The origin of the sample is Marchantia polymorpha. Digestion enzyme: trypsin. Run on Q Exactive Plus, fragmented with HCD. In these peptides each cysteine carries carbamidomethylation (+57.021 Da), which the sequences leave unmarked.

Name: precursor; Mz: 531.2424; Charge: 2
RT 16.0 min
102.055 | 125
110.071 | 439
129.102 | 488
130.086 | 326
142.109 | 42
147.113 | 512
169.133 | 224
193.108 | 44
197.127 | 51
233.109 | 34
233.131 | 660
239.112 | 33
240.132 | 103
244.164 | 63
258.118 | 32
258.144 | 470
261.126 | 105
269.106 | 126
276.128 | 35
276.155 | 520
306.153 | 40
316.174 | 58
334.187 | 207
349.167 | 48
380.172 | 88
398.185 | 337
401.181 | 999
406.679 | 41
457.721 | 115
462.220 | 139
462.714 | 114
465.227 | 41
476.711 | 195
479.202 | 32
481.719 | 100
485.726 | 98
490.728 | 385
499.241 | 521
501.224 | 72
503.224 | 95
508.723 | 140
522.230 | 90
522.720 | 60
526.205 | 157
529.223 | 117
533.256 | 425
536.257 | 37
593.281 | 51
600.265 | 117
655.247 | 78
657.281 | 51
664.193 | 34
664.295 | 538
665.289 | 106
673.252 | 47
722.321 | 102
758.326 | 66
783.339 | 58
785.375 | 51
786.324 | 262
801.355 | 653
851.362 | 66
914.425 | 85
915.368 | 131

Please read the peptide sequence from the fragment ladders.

Precursor m/z 531.2424 at 2+ works out to 1060.470 Da neutral mass.

y ladder from the C-terminus, baseline water + proton = 19.018:
y1 147.113: +128.095 = K
y2 276.155: +129.042 = E
y? 462.220: +186.065 = a gap consistent with W, or A + D, or E + G
y? 533.256: +71.036 = A
y? 664.295: +131.039 = M
y? 801.355: +137.060 = H
Mass difference, last y ion to MH+: 260.12 = a gap consistent with L/I + M(+15.99), or P + Y

Here is the b series, read from the N-terminus and starting from a proton (1.007):
b2 261.126: +260.119 = a gap consistent with L/I + M(+15.99), or P + Y
b3 398.185: +137.059 = H
b4 529.223: +131.038 = M
b5 600.265: +71.042 = A
b6 657.281: +57.016 = G
b7 786.324: +129.043 = E
b8 915.368: +129.044 = E
The gap from the last b ion to the whole peptide (MH+, less water) is 128.10, which corresponds to K

Result: [gap 260.119]HMAGEEK, incomplete where a mass is shown.

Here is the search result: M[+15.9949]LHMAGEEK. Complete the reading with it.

Gap 260.119 -> M[+15.9949]L (260.119)
Whole peptide: calculated 1060.468 Da, measured 1060.470.

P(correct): 99%
Peak identities: 102.055: Imm-E | 110.071: Imm-H | 129.102: y1-H2O | 130.086: y1-NH3 | 147.113: y1 | 197.127: b2-CH4SO | 233.131: a2 | 258.144: y2-H2O | 261.126: b2 | 269.106: internal HM | 276.155: y2 | 334.187: b3-CH4SO | 380.172: b3-H2O | 398.185: b3 | 401.181: y7²⁺ | 457.721: y8²⁺ | 462.220: y4 | 465.227: b4-CH4SO | 499.241: p-CH4SO²⁺ | 522.230: p-H2O²⁺ | 529.223: b4 | 533.256: y5 | 593.281: b6-CH4SO | 600.265: b5 | 657.281: b6 | 664.295: y6 | 758.326: a7 | 783.339: y7-H2O | 786.324: b7 | 801.355: y7 | 915.368: b8